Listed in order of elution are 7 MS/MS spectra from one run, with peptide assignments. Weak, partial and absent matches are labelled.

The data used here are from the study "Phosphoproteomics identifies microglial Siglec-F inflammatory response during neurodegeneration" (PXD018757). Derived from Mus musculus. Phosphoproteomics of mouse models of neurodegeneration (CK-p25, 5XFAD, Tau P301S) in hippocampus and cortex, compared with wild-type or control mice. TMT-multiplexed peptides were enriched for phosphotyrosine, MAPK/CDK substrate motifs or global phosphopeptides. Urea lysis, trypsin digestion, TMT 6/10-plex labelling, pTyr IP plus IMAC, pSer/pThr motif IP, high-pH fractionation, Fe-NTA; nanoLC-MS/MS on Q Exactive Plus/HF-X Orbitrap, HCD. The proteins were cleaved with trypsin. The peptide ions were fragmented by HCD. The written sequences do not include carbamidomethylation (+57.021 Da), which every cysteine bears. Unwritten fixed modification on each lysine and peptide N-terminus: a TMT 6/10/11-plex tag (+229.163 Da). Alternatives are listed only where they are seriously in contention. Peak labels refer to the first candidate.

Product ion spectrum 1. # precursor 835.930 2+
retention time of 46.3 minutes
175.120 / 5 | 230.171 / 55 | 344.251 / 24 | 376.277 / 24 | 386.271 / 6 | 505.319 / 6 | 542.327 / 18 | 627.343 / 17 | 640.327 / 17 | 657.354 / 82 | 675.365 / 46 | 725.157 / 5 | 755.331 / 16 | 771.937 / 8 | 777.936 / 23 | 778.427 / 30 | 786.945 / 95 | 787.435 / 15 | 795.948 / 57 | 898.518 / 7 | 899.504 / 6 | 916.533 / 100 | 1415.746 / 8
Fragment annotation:
- 376.277: y1
- 505.319: y2
- 916.533: y6
- 386.271: b1
- 755.331: b4
- 898.518: y6-H2O
- 899.504: y6-NH3
- 542.327: b3-H3PO4
- 657.354: b4-H3PO4
- 786.945: prec-H3PO4++
- 230.171: tag ion
Likeliest peptide: RSS[Phospho]DPSLNEK
Probability: 65%
Other contenders: RS[Phospho]SDPSLNEK (35%)
The site of the modification is ambiguous.
Observed mass: 1669.845 Da

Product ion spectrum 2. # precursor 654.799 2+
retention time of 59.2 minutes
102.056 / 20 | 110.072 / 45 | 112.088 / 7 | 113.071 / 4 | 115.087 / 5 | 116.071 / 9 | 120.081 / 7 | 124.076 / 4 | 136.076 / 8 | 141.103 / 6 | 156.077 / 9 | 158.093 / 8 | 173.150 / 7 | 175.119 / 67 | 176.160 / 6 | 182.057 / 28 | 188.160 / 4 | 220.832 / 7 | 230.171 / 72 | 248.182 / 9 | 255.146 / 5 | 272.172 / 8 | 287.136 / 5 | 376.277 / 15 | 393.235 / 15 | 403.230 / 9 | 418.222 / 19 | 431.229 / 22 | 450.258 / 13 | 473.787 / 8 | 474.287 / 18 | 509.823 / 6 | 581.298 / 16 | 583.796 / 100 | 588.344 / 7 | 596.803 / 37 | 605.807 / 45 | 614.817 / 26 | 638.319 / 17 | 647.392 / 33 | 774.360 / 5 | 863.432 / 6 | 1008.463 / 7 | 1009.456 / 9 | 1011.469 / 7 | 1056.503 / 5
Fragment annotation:
- 175.119: y1
- 403.230: y3
- 393.235: b1
- 450.258: b2
- 581.298: b3
- 638.319: b4
- 158.093: y1-NH3
- 287.136: y2-NH3
- 605.807: prec-H3PO4++
- 102.056: imm(E)
- 112.088: imm(R-NH3)
- 136.076: imm(Y)
- 230.171: tag ion
Likeliest peptide: YGMGTS[Phospho]VER
Probability: 75%
Other contenders: YGMGT[Phospho]SVER (25%)
The site of the modification is ambiguous.
Observed mass: 1307.583 Da

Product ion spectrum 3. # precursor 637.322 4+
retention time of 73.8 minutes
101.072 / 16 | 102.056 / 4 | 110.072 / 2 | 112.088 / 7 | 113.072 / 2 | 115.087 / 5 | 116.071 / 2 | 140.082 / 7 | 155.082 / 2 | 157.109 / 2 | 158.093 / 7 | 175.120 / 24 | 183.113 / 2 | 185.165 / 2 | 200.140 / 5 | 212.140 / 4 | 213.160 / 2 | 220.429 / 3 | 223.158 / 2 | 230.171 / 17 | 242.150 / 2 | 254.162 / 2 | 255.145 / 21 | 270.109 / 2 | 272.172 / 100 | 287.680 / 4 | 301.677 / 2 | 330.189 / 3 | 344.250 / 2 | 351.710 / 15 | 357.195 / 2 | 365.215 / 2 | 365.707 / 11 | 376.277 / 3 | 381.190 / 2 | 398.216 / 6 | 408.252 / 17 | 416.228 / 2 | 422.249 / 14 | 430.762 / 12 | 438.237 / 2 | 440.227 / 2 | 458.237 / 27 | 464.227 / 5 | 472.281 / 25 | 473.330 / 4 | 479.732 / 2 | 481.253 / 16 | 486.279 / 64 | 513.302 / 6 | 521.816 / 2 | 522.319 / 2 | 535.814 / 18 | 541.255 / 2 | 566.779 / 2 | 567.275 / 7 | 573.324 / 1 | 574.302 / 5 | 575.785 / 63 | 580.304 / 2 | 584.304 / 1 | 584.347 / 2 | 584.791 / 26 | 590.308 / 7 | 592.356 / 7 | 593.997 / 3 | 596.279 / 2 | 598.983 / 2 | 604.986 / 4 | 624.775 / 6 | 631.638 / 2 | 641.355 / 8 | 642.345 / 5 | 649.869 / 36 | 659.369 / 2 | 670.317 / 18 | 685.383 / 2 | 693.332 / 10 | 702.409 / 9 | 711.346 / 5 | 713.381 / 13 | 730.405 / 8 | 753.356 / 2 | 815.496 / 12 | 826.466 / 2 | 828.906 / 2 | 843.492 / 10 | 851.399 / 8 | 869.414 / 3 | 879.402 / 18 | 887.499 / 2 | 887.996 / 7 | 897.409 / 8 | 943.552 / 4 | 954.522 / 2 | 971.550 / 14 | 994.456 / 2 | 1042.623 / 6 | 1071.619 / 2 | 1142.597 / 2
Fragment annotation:
- 175.120: y1
- 272.172: y2
- 458.237: y4
- 670.317: y6
- 624.775: y11++
- 301.677: b3++
- 659.369: b4
- 330.189: b4++
- 730.405: b5
- 365.707: b5++
- 843.492: b6
- 422.249: b6++
- 971.550: b7
- 486.279: b7++
- 535.814: b8++
- 592.356: b9++
- 649.869: b10++
- 157.109: y1-H2O
- 158.093: y1-NH3
- 254.162: y2-H2O
- 255.145: y2-NH3
- 440.227: y4-H2O
- 753.356: y7-H3PO4
- 575.785: y11-H3PO4++
- 641.355: b4-H2O
- 642.345: b4-NH3
- 713.381: b5-NH3
- 357.195: b5-NH3++
- 826.466: b6-NH3
- 954.522: b7-NH3
- 702.409: a5
- 815.496: a6
- 943.552: a7
- 155.082: internal-PG
- 185.165: internal-VL-CO
- 213.160: internal-VL
- 242.150: internal-LQ
- 270.109: internal-DPG
- 398.216: internal-PGSR
- 101.072: imm(Q)
- 102.056: imm(E)
- 112.088: imm(R-NH3)
- 230.171: tag ion
Likeliest peptide: RSEGALQVLDPGSRT[Phospho]PDGEPR
Probability: 85%
Other contenders: RSEGALQVLDPGS[Phospho]RTPDGEPR (15%)
The site of the modification is ambiguous.
Mods: phosphorylation on T15
Observed mass: 2545.259 Da
Residues whose order the peaks leave open: R1-E3, P11-T15, P16-D17, G18-E19

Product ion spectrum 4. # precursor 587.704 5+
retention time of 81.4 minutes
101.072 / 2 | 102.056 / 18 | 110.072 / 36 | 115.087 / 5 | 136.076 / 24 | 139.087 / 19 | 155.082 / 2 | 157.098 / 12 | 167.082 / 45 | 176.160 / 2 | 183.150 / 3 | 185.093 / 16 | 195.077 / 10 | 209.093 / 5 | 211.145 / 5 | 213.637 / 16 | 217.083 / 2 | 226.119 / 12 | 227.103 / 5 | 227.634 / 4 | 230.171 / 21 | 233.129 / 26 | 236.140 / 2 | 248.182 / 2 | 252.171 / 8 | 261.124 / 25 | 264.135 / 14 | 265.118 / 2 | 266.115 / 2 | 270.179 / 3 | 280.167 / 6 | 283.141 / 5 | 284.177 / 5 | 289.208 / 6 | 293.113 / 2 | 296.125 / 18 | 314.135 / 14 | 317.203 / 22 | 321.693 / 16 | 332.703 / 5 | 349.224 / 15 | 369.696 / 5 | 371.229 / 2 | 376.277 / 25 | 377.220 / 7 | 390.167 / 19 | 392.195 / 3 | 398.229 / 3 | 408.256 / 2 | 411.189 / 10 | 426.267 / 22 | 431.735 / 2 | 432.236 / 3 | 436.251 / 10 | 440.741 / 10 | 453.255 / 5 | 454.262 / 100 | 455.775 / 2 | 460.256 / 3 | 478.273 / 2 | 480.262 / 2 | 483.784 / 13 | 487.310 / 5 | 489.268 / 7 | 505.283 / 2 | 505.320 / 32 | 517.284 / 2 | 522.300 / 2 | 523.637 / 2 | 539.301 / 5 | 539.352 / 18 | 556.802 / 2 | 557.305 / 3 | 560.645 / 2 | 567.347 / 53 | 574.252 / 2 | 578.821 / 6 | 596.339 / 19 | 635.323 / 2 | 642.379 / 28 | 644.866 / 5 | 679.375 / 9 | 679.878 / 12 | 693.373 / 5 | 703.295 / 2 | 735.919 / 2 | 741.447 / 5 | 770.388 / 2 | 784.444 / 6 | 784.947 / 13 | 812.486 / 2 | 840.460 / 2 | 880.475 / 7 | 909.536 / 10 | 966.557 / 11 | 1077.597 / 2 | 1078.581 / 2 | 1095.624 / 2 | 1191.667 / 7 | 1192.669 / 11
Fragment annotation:
- 376.277: y1
- 505.320: y2
- 642.379: y3
- 321.693: y3++
- 741.447: y4
- 371.229: y4++
- 812.486: y5
- 909.536: y6
- 966.557: y7
- 483.784: y7++
- 1191.667: y9
- 596.339: y9++
- 644.866: y10++
- 317.203: b1
- 454.262: b2
- 227.634: b2++
- 567.347: b3
- 284.177: b3++
- 332.703: b4++
- 880.475: b6
- 440.741: b6++
- 489.268: b7++
- 635.323: b9++
- 487.310: y2-H2O
- 398.229: y5-NH3++
- 1077.597: y8-NH3
- 539.301: y8-NH3++
- 679.375: y11-H3PO4++
- 735.919: y12-H3PO4++
- 784.444: y13-H3PO4++
- 436.251: b2-H2O
- 431.735: b6-H2O++
- 480.262: b7-H2O++
- 289.208: a1
- 426.267: a2
- 539.352: a3
- 155.082: internal-GP
- 157.098: internal-PS-CO
- 167.082: internal-PS-H2O
- 183.150: internal-IP-CO
- 185.093: internal-PS
- 209.093: internal-EP-H2O
- 211.145: internal-IP
- 217.083: internal-SE
- 226.119: internal-PQ
- 227.103: internal-EP
- 233.129: internal-PY-CO
- 261.124: internal-PY
- 265.118: internal-YE-CO
- 283.141: internal-PQG
- 293.113: internal-YE
- 296.125: internal-PSE-H2O
- 314.135: internal-PSE
- 390.167: internal-EPY
- 411.189: internal-PSEP
- 574.252: internal-PSEPY
- 703.295: internal-PSEPYE
- 101.072: imm(Q)
- 102.056: imm(E)
- 110.072: imm(H)
- 136.076: imm(Y)
- 230.171: tag ion
- 679.878: y11-H3PO4++ 13C
Likeliest peptide: SHIPSEPYEPIS[Phospho]PPQGPAVHEK
Probability: 99%
Mods: phosphorylation on S12
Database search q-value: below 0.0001
Observed mass: 2933.484 Da
Residues whose order the peaks leave open: S5-E6, Y8-E9, P10-S12, P14-Q15

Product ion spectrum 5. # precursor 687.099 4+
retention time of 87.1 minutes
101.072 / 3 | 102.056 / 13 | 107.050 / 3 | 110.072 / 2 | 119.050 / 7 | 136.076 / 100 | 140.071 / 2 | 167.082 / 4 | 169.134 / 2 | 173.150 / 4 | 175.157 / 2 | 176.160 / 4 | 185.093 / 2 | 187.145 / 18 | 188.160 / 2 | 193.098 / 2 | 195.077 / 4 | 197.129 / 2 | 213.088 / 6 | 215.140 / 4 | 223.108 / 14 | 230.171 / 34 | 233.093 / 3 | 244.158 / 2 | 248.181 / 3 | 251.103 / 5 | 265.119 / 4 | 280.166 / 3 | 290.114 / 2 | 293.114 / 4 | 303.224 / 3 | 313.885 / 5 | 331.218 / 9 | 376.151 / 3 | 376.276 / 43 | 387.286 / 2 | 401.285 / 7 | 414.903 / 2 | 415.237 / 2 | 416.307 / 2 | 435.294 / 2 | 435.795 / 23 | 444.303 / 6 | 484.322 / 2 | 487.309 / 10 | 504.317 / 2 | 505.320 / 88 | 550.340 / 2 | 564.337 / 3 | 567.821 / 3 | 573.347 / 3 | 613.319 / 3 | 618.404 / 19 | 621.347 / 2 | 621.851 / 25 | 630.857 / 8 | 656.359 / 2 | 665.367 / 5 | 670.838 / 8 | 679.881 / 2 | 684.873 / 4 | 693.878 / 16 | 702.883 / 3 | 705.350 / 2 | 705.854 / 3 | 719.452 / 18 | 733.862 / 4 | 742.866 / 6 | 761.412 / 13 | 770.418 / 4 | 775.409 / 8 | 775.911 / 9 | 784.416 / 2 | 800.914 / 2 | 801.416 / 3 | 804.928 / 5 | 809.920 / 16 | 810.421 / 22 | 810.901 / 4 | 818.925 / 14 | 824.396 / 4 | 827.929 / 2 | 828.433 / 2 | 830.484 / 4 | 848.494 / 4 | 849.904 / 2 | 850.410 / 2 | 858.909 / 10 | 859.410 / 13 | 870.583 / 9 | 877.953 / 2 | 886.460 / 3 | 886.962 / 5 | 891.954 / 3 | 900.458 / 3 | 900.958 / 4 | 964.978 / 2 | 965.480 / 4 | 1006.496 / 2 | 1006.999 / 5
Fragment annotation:
- 376.276: y1
- 505.320: y2
- 618.404: y3
- 719.452: y4
- 848.494: y5
- 331.218: b1
- 444.303: b2
- 401.285: b3++
- 613.319: b6++
- 670.838: b7++
- 742.866: b9++
- 824.396: b10++
- 487.309: y2-H2O
- 244.158: y2-H2O++
- 830.484: y5-H2O
- 870.583: b4-H3PO4
- 435.795: b4-H3PO4++
- 484.322: b5-H3PO4++
- 564.337: b6-H3PO4++
- 621.851: b7-H3PO4++
- 665.367: b8-H3PO4++
- 705.350: b8-H2O++
- 693.878: b9-H3PO4++
- 733.862: b9-H2O++
- 775.409: b10-H3PO4++
- 818.925: b11-H3PO4++
- 858.909: b11-H2O++
- 900.458: b12-H3PO4++
- 964.978: b13-H3PO4++
- 303.224: a1
- 416.307: a2
- 187.145: internal-TI-CO
- 197.129: internal-TI-H2O
- 215.140: internal-TI
- 223.108: internal-YS-CO
- 233.093: internal-YS-H2O
- 251.103: internal-YS
- 265.119: internal-YE-CO
- 293.114: internal-YE
- 102.056: imm(E)
- 136.076: imm(Y)
- 230.171: tag ion
- 705.854: b8-H2O++ 13C
- 775.911: b10-H3PO4++ 13C
- 859.410: b11-H2O++ 13C
- 900.958: b12-H3PO4++ 13C
- 965.480: b13-H3PO4++ 13C
Likeliest peptide: TIKS[Phospho]PCDSGYSYETIEK
Probability: 99%
Mods: phosphorylation on S4
Observed mass: 2744.367 Da
Residues whose order the peaks leave open: S4-C6, S8-G9, S11-Y12

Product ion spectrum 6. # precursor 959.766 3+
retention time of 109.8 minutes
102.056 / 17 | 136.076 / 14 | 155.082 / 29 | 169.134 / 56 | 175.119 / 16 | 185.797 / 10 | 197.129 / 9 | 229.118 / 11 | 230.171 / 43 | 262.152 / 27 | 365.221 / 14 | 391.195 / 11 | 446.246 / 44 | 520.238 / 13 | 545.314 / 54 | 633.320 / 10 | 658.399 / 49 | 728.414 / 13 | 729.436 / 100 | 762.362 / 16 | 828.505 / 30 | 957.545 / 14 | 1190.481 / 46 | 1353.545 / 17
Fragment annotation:
- 175.119: y1
- 262.152: y2
- 391.195: y3
- 520.238: y4
- 633.320: y5
- 762.362: y6
- 446.246: b2
- 545.314: b3
- 658.399: b4
- 729.436: b5
- 828.505: b6
- 957.545: b7
- 1190.481: y10-H3PO4
- 1353.545: y11-H3PO4
- 155.082: internal-GP
- 169.134: internal-PV-CO
- 197.129: internal-PV
- 229.118: internal-EV
- 102.056: imm(E)
- 136.076: imm(Y)
- 230.171: tag ion
Likeliest peptide: SEVIAVEESGPVYDS[Phospho]EDELEESR
Probability: 98%
Mods: phosphorylation on S15
Observed mass: 2876.276 Da
Residues whose order the peaks leave open: S1-E2, E8-D17

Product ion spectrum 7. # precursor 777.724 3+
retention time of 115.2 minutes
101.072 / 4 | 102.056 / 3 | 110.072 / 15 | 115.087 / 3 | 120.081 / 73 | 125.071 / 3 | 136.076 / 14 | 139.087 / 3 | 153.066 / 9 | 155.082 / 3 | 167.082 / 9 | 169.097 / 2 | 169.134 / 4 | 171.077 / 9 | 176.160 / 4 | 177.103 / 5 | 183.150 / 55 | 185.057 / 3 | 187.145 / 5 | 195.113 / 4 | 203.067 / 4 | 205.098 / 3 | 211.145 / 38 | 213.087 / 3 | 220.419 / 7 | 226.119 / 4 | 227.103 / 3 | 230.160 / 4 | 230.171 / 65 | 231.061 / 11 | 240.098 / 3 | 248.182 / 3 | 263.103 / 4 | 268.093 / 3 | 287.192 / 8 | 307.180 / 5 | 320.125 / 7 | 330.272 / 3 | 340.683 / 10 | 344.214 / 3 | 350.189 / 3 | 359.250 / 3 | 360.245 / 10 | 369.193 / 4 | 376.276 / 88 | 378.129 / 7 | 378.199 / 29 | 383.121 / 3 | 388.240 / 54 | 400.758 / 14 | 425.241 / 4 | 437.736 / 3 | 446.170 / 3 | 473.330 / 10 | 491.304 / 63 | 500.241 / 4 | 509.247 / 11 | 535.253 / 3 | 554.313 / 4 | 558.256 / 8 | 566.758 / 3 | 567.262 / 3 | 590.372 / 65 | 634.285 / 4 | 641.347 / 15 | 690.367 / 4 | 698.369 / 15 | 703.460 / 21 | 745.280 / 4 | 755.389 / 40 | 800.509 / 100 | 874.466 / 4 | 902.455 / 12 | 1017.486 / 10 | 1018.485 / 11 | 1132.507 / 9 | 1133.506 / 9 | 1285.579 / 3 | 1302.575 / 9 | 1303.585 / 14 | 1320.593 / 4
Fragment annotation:
- 376.276: y1
- 491.304: y2
- 590.372: y3
- 703.460: y4
- 800.509: y5
- 400.758: y5++
- 287.192: b1
- 388.240: b2
- 359.250: y1-NH3
- 554.313: b4-H3PO4
- 634.285: b4-H2O
- 641.347: b5-H3PO4
- 698.369: b6-H3PO4
- 755.389: b7-H3PO4
- 902.455: b8-H3PO4
- 1017.486: b9-H3PO4
- 1132.507: b10-H3PO4
- 1320.593: b12-H3PO4
- 360.245: a2
- 177.103: internal-GF-CO
- 183.150: internal-LP-CO
- 185.057: internal-DS-H2O
- 203.067: internal-DS
- 205.098: internal-GF
- 211.145: internal-LP
- 231.061: internal-DD
- 263.103: internal-FD
- 320.125: internal-GFD
- 378.129: internal-FDD
- 425.241: internal-PLVD
- 120.081: imm(F)
- 230.171: tag ion
- 1018.485: b9-H3PO4 13C
- 1133.506: b10-H3PO4 13C
Likeliest peptide: GTPS[Phospho]SGGFDDSTLPLVDK
Probability: 60%
Other contenders: GTPSS[Phospho]GGFDDSTLPLVDK (35%)
The site of the modification is ambiguous.
Observed mass: 2330.150 Da